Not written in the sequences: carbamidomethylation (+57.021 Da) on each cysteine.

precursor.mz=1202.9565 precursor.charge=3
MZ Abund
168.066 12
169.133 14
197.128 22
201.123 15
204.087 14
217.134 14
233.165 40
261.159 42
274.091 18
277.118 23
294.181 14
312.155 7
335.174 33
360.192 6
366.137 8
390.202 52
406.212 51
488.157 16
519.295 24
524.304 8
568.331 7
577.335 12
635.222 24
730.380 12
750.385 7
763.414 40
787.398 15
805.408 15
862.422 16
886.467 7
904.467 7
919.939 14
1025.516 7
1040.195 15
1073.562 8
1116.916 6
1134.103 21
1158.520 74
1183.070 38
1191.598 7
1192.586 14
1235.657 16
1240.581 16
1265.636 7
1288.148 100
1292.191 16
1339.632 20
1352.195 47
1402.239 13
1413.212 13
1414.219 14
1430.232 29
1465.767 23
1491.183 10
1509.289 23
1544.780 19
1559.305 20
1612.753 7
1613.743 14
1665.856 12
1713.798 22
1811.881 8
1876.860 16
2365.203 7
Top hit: unassigned
Observed mass: 3605.848 Da

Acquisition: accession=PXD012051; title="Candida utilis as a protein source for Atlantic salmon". The specimen is from Salmo salar. Experimental condition: material: blood plasma. Digest: trypsin. Spectrometer: Q Exactive.